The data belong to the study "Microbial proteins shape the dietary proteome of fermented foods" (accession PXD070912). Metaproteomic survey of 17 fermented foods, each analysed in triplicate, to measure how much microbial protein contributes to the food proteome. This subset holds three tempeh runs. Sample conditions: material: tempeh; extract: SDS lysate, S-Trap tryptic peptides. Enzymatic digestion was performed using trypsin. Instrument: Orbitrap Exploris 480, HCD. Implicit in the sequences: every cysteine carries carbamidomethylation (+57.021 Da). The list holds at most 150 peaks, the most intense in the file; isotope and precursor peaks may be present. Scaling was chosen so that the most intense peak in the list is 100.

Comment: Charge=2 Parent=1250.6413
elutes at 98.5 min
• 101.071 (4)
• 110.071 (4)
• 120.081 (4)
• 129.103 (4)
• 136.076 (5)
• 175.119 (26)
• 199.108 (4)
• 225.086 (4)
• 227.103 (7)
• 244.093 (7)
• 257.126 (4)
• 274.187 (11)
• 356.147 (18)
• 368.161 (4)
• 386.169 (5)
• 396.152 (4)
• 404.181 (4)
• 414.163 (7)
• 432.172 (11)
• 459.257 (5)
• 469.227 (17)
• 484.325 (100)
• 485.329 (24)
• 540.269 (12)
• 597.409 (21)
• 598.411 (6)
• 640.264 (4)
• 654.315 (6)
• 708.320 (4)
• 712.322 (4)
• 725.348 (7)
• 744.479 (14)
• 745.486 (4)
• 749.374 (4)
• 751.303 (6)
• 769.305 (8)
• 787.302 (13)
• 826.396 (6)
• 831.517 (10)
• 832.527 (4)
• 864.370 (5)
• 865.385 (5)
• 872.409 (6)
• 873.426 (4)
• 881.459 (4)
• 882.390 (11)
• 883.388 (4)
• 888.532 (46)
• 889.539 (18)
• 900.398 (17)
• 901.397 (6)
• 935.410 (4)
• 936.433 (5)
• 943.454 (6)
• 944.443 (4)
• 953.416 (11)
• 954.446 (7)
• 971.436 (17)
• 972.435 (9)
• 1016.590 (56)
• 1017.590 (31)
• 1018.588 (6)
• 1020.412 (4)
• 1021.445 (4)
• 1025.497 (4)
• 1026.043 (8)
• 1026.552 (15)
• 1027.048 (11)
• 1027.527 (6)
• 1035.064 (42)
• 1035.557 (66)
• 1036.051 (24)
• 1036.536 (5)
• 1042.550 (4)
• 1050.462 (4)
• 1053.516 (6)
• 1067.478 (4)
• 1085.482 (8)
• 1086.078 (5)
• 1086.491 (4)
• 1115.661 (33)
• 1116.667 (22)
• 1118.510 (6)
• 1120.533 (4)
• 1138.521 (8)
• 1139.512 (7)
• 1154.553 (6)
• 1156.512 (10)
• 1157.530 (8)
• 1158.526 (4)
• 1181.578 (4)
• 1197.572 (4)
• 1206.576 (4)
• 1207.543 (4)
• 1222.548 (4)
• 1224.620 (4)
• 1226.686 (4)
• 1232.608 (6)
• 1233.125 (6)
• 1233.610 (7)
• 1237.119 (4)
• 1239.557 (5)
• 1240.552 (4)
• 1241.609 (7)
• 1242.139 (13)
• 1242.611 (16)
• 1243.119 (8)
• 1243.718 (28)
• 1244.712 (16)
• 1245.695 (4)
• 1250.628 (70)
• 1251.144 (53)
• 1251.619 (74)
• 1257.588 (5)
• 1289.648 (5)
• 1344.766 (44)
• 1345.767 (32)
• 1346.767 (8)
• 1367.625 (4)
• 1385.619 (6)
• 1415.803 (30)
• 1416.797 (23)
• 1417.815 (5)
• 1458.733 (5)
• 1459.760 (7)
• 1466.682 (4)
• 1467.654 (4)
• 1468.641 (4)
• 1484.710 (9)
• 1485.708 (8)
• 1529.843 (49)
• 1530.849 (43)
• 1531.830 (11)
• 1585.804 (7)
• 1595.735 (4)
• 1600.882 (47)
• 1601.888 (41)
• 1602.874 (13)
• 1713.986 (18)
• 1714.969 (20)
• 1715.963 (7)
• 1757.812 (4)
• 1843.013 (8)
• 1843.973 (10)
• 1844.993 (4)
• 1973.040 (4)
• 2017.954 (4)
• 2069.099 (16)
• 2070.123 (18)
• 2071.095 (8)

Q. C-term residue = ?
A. Arginine [R].

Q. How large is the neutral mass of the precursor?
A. Mass (neutral) 2499.268 Da, computed as (m/z − 1.00728) × 2.

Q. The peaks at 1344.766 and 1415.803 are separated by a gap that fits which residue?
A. The spacing comes out at 71.037. That corresponds to alanine (A), residue mass 71.037.

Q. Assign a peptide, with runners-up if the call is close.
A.
#1 AGDSTPEELANATQVQGSFLPIVR (confident, 99%)

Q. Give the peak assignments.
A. 175.119: y1 +R | 274.187: y2 +V | 484.325: y4 +PI | 597.409: y5 +L | 744.479: y6 +F | 831.517: y7 +S | 888.532: y8 +G | 1016.590: y9 +Q | 1115.661: y10 +V | 1243.718: y11 +Q | 1344.766: y12 +T | 1415.803: y13 +A | 1529.843: y14 +N | 1600.882: y15 +A | 1843.013: y17 +EL | 2069.099: y19 +PE | 1035.064: y19++ | 244.093: b3 +AGD | 432.172: b5 +ST | 900.398: b9 | 971.436: b10 +A | 1085.482: b11 +N | 1156.512: b12 +A | 1385.619: b14 +TQ | 1226.686: y11-NH3 | 1026.043: y19-H2O++ | 1026.552: y19-NH3++ | 414.163: b5-H2O | 640.264: b7-H2O | 769.305: b8-H2O | 882.390: b9-H2O | 953.416: b10-H2O | 1239.557: b13-H2O | 1466.682: b15-H2O | 1467.654: b15-NH3 | 1595.735: b16-NH3 | 101.071: a2 | 404.181: a5 | 199.108: int TP | 227.103: int PE | 257.126: int ANA | 356.147: int PEE | 469.227: int PEEL | 540.269: int PEELA | 654.315: int PEELAN | 120.081: imm. F | 485.329: y4 isotope | 598.411: y5 isotope | 745.486: y6 isotope | 832.527: y7 isotope | 883.388: b9-H2O isotope | 889.539: y8 isotope | 901.397: b9 isotope | 972.435: b10 isotope | 1017.590: y9 isotope | 1018.588: y9 2nd isotope | 1027.048: y19-NH3++ isotope | 1035.557: y19++ isotope | 1036.051: y19++ 2nd isotope | 1086.491: b11 isotope | 1116.667: y10 isotope | 1240.552: b13-H2O isotope | 1244.712: y11 isotope | 1345.767: y12 isotope | 1346.767: y12 2nd isotope | 1416.797: y13 isotope | 1530.849: y14 isotope | 1601.888: y15 isotope